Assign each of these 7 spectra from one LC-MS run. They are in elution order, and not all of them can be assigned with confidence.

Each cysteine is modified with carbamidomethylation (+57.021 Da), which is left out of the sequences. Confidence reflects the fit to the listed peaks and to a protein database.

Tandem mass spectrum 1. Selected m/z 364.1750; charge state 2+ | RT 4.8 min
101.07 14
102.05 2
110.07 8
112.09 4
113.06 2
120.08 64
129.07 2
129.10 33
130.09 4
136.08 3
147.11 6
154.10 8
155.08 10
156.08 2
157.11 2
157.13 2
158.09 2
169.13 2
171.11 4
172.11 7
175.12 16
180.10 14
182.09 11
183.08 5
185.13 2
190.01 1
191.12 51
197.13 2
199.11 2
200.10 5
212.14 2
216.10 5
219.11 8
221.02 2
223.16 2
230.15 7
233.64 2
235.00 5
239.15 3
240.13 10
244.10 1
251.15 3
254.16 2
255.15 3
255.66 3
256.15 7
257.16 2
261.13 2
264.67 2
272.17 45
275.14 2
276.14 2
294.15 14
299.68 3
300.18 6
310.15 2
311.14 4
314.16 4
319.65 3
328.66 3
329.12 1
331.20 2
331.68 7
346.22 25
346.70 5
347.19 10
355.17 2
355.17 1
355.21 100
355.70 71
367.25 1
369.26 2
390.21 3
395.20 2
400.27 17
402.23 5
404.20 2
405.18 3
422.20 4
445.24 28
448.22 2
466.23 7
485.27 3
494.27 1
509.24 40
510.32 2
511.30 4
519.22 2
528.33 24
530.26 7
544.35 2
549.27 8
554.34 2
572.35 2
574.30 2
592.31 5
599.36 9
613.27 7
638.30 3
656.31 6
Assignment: unknown

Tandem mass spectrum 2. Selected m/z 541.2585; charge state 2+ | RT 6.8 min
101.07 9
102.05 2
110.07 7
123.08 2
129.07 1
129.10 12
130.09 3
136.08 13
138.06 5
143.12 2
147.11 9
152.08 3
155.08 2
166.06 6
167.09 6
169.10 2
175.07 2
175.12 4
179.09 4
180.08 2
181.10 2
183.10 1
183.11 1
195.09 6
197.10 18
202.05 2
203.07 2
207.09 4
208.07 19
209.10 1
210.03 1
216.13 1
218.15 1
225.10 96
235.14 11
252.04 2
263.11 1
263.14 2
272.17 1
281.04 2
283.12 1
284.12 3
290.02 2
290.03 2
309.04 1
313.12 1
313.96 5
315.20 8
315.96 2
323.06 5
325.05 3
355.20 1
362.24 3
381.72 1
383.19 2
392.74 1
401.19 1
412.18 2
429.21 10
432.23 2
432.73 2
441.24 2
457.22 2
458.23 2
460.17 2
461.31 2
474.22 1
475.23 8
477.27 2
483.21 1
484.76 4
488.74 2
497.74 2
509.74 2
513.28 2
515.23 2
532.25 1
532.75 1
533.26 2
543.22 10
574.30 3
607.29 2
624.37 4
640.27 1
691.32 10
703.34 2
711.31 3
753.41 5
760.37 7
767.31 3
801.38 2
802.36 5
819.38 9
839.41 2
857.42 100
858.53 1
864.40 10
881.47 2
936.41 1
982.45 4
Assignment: VYQSEQAEK (confidence 55%)
Peak assignments: imm. Q (101.07); imm. E (102.05); y1-18 (129.10); y1-17 (130.09); imm. Y (136.08); y1 (147.11); a2 (235.14); b2 (263.14); y7-18^2+ (401.19); y8-17^2+ (483.21); precursor-18^2+ (532.25); precursor-17^2+ (532.75); y6 (691.32); y7-18 (801.38); y7-17 (802.36); y7 (819.38); y8 (982.45)

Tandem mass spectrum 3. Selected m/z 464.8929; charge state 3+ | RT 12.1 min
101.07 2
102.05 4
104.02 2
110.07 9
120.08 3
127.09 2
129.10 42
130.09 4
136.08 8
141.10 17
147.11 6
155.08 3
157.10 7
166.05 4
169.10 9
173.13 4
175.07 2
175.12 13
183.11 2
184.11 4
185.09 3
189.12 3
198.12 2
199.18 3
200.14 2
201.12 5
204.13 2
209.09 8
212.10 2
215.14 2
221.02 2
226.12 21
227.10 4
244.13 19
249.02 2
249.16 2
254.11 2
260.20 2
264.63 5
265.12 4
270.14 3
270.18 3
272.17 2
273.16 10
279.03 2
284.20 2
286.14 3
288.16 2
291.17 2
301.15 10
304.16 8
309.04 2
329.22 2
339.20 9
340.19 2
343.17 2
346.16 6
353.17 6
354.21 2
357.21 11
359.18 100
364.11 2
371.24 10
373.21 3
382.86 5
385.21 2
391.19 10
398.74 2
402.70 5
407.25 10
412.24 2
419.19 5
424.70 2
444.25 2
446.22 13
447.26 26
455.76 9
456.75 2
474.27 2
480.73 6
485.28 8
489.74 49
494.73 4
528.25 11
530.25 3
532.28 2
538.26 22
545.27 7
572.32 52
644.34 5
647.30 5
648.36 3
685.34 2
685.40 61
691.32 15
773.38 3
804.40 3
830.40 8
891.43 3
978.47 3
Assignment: not identified
Some peaks fit a peptide that may have been co-isolated: DKLSNPVR [z=2] - y1 (175.12); b2 (244.13); b3 (357.21); y3 (371.24); b4 (444.25); y4 (485.28); y5 (572.32); y6 (685.40)

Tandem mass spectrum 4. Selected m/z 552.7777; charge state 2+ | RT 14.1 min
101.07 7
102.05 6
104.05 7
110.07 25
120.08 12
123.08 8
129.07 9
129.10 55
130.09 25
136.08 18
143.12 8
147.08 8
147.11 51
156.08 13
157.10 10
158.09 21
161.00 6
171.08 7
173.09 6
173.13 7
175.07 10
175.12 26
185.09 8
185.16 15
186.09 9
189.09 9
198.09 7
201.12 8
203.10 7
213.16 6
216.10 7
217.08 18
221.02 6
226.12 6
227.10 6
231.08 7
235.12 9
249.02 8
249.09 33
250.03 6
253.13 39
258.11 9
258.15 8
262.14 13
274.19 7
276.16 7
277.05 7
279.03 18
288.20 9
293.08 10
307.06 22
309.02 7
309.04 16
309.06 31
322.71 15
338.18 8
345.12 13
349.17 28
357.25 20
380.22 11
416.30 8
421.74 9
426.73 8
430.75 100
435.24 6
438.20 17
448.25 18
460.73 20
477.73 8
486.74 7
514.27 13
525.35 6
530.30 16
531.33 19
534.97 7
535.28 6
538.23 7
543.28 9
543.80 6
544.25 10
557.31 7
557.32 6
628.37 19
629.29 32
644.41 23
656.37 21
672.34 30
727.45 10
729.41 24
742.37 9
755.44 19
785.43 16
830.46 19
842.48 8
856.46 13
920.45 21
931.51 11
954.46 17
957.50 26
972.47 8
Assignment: M(ox)TALGTPANGR (confidence 90%)
Modifications: oxidation on M1
Molecular formula: C44H77N15O16S
Theoretical neutral mass: 1103.5393 Da
Error: +1.4 ppm
Protein match: Export associated protein (C0Q91_25720, A0A2A2UCK8)
Order taken from the database: M1-T2, G5-T6, P7-G10
Peak assignments: imm. M (104.05); y1-17 (158.09); y1 (175.12); b2-64 (185.09); b2-18 (231.08); b2 (249.09); y5 (514.27); y7 (672.34); y8 (785.43); y9 (856.46)
Further peaks fit a co-eluting peptide: TREGLVVSDK [z=2] - y1 (147.11); y2 (262.14); y3 (349.17); b6 (656.37); b7 (755.44); b8 (842.48); b9 (957.50)

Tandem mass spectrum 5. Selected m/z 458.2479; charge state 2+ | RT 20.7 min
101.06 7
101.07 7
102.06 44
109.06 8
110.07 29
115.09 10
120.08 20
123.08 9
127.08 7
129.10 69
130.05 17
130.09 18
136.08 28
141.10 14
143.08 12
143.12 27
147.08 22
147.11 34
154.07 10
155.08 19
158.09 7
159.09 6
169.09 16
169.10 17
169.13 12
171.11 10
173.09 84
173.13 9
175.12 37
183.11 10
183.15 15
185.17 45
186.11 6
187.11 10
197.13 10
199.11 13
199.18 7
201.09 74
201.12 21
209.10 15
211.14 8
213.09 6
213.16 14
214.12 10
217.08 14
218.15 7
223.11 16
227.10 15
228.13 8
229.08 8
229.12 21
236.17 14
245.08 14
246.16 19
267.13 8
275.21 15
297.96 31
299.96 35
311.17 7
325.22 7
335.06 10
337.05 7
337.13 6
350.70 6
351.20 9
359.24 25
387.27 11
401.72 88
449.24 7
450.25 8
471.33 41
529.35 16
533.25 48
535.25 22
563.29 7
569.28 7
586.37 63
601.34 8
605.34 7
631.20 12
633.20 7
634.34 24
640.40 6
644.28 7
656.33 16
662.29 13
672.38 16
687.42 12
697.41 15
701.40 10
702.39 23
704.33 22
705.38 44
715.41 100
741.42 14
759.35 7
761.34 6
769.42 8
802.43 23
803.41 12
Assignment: AEEGGLLAR (confidence 90%)
Modifications: none
Molecular formula: C38H66N12O14
Theoretical neutral mass: 914.4821 Da
Error: -1.0 ppm
Protein match: Phosphoenolpyruvate carboxylase (ppc, D6B2N8)
Order taken from the database: A1-E2, G5-L6
Peak assignments: imm. E (102.06); y1-17 (158.09); a2 (173.09); y1 (175.12); b2 (201.09); internal-GGL (228.13); y2 (246.16); y3 (359.24); precursor-18^2+ (449.24); y5 (529.35); y6 (586.37); y7 (715.41)

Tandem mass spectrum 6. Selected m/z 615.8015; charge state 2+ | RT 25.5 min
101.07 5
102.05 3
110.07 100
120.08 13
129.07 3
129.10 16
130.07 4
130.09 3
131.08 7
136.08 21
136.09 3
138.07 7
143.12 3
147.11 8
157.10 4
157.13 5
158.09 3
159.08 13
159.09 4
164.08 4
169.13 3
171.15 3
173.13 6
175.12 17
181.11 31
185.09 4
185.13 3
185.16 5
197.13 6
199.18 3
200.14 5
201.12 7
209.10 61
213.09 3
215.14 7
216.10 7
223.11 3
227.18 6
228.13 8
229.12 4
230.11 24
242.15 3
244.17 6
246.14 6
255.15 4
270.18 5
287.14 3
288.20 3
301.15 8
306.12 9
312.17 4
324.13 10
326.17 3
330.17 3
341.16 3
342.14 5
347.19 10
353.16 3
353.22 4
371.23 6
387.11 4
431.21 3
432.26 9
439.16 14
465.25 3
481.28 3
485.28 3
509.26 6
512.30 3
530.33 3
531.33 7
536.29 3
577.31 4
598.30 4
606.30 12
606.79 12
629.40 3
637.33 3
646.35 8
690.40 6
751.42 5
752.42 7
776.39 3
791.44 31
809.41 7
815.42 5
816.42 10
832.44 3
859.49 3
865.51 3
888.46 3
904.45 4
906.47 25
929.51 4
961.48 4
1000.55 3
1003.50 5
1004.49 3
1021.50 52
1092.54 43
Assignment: not identified

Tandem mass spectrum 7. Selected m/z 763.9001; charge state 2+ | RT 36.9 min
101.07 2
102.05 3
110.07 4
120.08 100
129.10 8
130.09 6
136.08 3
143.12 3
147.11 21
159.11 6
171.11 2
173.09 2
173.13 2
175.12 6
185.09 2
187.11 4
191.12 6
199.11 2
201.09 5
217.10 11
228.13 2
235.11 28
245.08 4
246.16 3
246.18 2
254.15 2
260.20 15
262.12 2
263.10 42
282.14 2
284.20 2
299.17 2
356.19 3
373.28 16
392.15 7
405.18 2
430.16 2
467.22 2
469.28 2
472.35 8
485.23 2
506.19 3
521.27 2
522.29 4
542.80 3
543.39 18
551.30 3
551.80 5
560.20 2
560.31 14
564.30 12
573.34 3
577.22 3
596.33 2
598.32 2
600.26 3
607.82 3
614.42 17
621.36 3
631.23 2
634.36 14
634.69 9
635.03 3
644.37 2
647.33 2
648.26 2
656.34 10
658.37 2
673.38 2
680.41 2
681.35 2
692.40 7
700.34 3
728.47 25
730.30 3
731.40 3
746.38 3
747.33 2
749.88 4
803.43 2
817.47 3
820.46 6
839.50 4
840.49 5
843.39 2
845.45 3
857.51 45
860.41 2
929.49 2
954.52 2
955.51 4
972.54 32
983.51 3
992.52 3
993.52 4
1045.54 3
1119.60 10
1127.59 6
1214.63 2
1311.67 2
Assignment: none found

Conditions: Enzyme: trypsin. Instrument and fragmentation method: Orbitrap Exploris 480, HCD.